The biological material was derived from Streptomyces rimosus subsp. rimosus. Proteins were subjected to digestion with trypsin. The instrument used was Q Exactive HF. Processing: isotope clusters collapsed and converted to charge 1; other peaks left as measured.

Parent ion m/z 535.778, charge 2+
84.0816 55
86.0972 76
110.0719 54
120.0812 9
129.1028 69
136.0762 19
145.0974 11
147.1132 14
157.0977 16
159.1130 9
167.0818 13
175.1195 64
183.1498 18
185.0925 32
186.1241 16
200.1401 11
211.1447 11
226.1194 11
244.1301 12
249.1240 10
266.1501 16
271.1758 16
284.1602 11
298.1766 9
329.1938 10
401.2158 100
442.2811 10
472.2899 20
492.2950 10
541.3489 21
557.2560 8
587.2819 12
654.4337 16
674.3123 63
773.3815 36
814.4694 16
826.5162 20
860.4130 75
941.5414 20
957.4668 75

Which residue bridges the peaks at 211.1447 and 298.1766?
The peaks are 87.0319 apart, matching serine (S) with residue mass 87.0320.

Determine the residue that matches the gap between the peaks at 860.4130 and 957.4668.
Difference 97.0538, in line with proline (P) (residue mass 97.0528).

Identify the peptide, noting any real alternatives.
IPSVSADPER
Match probability: 99%

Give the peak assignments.
* 175.1195 = y1
* 401.2158 = y3
* 587.2819 = y5
* 674.3123 = y6
* 773.3815 = y7
* 860.4130 = y8
* 957.4668 = y9
* 211.1447 = b2
* 298.1766 = b3
* 183.1498 = a2
* 157.0977 = PS-CO internal
* 167.0818 = PS-H2O internal
* 185.0925 = PS internal
* 266.1501 = PSV-H2O internal
* 284.1602 = PSV internal
* 557.2560 = PSVSAD internal
* 86.0972 = L/I immonium

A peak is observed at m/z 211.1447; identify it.
That's b2 at m/z 211.1447, in other words the first 2 residues (IP), charge 1+.

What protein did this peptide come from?
Succinyl-diaminopimelate desuccinylase (dapE2, A0ABY3YYW8), residues 30 to 39.

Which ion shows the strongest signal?
Identity of m/z 401.2158: y3 - the last 3 residues (PER), charge 1+.